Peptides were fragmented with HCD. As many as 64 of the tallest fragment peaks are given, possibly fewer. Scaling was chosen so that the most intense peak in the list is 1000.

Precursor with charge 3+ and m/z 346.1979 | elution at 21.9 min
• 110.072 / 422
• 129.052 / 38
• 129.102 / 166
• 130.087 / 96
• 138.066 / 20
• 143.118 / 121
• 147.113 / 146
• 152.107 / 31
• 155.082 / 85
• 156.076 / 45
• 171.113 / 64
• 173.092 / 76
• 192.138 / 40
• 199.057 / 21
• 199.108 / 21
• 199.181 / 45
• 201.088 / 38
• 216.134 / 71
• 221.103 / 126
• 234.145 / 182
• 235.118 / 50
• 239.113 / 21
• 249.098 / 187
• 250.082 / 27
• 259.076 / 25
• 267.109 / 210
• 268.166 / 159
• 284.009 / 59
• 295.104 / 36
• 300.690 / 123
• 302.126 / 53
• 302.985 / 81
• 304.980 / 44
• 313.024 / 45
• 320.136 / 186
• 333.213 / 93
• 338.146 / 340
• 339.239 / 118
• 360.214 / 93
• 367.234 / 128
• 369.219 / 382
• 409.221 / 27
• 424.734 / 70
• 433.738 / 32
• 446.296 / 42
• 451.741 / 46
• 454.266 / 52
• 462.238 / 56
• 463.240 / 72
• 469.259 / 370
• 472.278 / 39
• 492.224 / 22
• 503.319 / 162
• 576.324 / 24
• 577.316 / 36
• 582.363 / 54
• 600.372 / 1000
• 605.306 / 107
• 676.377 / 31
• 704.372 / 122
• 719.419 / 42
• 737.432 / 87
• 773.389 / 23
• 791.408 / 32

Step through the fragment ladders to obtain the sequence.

From precursor m/z 346.1979 and charge 3+, the neutral mass comes to 1035.572 Da.

With water plus a proton (19.018) as the starting point, the y ladder from the C-terminus reads:
y1 147.113: +128.095 = K
y2 234.145: +87.032 = S
y3 333.213: +99.068 = V
y4 446.296: +113.083 = L/I
y5 503.319: +57.023 = G
y6 600.372: +97.053 = P
y7 737.432: +137.060 = H
Gap from the last y ion to MH+: 299.15 = possibly L/I + W (order not shown)

b fragments, read from the N-terminus, starting with one proton (1.007):
b2 171.113: +170.106 = possibly A + V, or G + L/I (order not shown)
b? 704.372: +533.259 = residues left unassigned
Final b -> MH+ less water: 314.20 = residues left unassigned

Across the two ladders, b 171.113 to the complement of y 737.432: 129.04 = E

Putting the steps together: {170.106}EHPGLVSK. This is not a full sequence. L is written for L/I.

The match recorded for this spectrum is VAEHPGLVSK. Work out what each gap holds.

170.106: VA, 170.106 by calculation
The whole peptide comes to 1035.571 Da, against 1035.572 measured.

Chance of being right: 99%
Peak labels: 147.11 -> y1, 234.15 -> y2, 333.21 -> y3, 446.30 -> y4, 503.32 -> y5, 600.37 -> y6, 300.69 -> y6++, 737.43 -> y7, 369.22 -> y7++, 433.74 -> y8++, 469.26 -> y9++, 171.11 -> b2, 704.37 -> b7, 129.10 -> y1-H2O, 130.09 -> y1-NH3, 216.13 -> y2-H2O, 582.36 -> y6-H2O, 719.42 -> y7-H2O, 360.21 -> y7-H2O++, 424.73 -> y8-H2O++, 143.12 -> a2, 676.38 -> a7, 155.08 -> int. PG, 173.09 -> int. AE-CO, 201.09 -> int. AE, 235.12 -> int. HP, 239.11 -> int. EH-CO, 249.10 -> int. EH-H2O, 267.11 -> int. EH, 268.17 -> int. PGL, 320.14 -> int. AEH-H2O, 338.15 -> int. AEH, 367.23 -> int. PGLV, 454.27 -> int. PGLVS, 110.07 -> H immonium